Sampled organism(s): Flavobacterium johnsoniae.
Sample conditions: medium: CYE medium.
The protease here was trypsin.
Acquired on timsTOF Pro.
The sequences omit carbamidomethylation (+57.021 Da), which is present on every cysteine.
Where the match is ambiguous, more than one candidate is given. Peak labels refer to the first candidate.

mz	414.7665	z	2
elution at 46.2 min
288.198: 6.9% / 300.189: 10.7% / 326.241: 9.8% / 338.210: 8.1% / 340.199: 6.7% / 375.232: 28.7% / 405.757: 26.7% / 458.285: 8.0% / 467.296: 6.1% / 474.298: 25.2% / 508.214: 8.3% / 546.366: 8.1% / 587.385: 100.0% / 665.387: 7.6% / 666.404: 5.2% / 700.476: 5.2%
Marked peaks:
mz,ion
288.198,y2
375.232,y3
474.298,y4
587.385,y5
700.476,y6
338.210,b3-NH3
405.757,precursor-H2O^2
300.189,int. LVS
326.241,int. ILV
Likeliest peptide: QILVSIR (99%)
Modifications: none | Calculated mass: 827.5229 Da | Mass error: -5.4 ppm | Matched intensity: 82% | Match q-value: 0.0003 | Observed mass: 827.518 Da